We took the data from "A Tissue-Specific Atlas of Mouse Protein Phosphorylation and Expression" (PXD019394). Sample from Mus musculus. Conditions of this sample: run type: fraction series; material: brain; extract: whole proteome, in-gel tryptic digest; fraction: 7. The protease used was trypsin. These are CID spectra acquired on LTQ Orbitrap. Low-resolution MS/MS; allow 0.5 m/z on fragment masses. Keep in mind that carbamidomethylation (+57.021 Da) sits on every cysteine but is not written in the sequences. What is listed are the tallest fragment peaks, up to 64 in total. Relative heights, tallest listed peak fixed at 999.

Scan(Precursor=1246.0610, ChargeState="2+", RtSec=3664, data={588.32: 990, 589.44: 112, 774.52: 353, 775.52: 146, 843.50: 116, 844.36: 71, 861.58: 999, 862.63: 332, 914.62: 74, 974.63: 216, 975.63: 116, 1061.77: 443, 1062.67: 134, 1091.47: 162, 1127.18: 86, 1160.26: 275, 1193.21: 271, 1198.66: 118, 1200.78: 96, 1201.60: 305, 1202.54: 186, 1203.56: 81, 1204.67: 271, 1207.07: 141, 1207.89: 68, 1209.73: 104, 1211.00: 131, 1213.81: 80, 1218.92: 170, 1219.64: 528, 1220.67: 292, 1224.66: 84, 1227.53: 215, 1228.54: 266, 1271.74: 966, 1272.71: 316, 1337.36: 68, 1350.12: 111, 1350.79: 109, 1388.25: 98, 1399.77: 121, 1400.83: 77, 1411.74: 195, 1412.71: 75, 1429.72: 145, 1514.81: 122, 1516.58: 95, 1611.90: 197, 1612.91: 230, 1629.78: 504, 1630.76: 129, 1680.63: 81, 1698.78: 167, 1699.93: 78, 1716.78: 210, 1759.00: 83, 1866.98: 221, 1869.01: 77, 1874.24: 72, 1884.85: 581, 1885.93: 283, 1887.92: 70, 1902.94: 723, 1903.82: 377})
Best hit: ATETAEEEDDQPLSLSWPTNTR as its M+1 isotope, probability 90%
Modified residues: none
Molecular formula: C104H160N28O43
Calculated mass: 2489.1194 Da
Matched intensity: 71%
Bond coverage: 10 of 21
Order not shown by the fragments: A1-E6, E8-D9, P12-L13, P18-R22
Peak labels: y5 (588.32) | y5 13C (589.44) | y6 (774.52) | y6 13C (775.52) | b8-H2O or y7-H2O (843.50) | y7 (861.58) | y7 13C (862.63) | y8 (974.63) | y8 13C (975.63) | y9 (1061.77) | y9 13C (1062.67) | b10 (1091.47) | b11-H2O (1201.60) | b11 (1219.64) | b11 13C (1220.67) | y11 (1271.74) | y11 13C (1272.71) | y12 (1399.77) | y12 13C (1400.83) | b13-H2O (1411.74) | b13 (1429.72) | y13 (1514.81) | b14 (1516.58) | b15-H2O or y14-H2O (1611.90) | y14-NH3 or b15-NH3 (1612.91) | y14 or b15 (1629.78) | b16-H2O (1698.78) | b16 (1716.78) | y15 (1759.00) | b17-H2O (1884.85) | y16 (1887.92) | b17 (1902.94) | b17 13C (1903.82)